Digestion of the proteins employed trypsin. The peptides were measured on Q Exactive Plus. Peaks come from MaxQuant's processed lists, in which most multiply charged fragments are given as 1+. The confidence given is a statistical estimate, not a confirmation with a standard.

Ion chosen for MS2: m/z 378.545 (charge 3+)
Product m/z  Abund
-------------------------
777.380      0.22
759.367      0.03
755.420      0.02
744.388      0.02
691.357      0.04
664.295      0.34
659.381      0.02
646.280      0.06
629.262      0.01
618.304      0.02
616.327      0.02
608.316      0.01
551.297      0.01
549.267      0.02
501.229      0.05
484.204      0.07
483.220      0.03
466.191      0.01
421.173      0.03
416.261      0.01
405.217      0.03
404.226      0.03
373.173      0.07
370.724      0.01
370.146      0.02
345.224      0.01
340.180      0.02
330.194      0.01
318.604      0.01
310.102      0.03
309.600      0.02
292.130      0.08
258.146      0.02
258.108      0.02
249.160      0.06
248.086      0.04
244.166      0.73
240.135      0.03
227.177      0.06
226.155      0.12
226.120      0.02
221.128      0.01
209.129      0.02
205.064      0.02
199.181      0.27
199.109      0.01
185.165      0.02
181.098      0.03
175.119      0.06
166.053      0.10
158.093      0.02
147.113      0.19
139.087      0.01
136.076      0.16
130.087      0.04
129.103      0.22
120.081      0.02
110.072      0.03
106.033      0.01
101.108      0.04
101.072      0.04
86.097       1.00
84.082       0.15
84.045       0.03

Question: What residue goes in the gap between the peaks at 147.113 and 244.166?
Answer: A residue mass of 97.053, that of proline (P), matches the observed gap of 97.053.

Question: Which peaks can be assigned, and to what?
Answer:
- 147.113: y1
- 244.166: y2
- 616.327: y5
- 744.388: y6
- 227.177: b2
- 129.103: y1-H2O
- 130.087: y1-NH3
- 226.155: y2-H2O
- 199.181: a2
- 240.135: internal-EK-H2O
- 258.108: internal-QE
- 258.146: internal-EK
- 292.130: internal-YQ
- 373.173: internal-EKD
- 405.217: internal-LYQ
- 421.173: internal-YQE
- 501.229: internal-QEKD
- 549.267: internal-YQEK
- 84.045: immonium E-H2O
- 84.082: immonium K-NH3
- 86.097: immonium L/I
- 101.072: immonium Q
- 101.108: immonium K
- 136.076: immonium Y

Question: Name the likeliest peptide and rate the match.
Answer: ILYQEKDPK
How sure: 98%
Runners-up: none close

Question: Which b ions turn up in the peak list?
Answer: b2.

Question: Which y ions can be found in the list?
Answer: y1, y2, y5 and y6.

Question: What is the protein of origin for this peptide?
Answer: Protein FdhE homolog (fdhE, A0A377LQ54), residues 264 to 272.

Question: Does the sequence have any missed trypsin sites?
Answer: 1 found, after K6.